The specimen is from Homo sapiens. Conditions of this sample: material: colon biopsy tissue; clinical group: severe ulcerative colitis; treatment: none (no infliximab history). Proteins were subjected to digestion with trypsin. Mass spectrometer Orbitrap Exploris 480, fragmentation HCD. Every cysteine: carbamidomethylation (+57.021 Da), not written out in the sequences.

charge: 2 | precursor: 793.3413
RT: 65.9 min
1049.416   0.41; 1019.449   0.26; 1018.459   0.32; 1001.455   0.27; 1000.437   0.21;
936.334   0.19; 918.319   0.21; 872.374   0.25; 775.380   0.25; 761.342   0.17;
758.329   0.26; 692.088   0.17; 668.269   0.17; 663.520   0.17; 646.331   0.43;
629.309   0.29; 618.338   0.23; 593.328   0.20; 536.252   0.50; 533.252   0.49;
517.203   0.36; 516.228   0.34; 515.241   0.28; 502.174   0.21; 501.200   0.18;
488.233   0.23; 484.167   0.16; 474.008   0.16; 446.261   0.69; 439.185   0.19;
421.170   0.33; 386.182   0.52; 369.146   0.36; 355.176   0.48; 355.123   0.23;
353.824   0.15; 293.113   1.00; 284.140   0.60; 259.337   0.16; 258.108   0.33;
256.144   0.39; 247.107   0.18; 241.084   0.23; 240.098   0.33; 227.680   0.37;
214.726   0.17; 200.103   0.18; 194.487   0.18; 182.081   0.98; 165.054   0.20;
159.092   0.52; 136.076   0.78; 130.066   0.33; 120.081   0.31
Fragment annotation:
y1: 182.081
y3: 439.185
b2: 200.103
b3: 386.182
b4: 533.252
b5: 646.331
b6: 775.380
b8: 1018.459
y2-H2O: 293.113
y3-H2O: 421.170
b4-H2O: 515.241
b4-NH3: 516.228
b5-NH3: 629.309
b8-H2O: 1000.437
b8-NH3: 1001.455
a5: 618.338
internal EQ-H2O: 240.098
internal EQ: 258.108
immonium F: 120.081
immonium Y: 136.076
immonium W: 159.092
Hits: {"QAWFIENEEQEY": "high, 99%"}
Precursor mass error: -3.3 ppm
Bonds covered: 8 of 11
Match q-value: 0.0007
Protein: Annexin A1 (ANXA1, P04083)
Species: Homo sapiens
Neutral mass: 1584.668 Da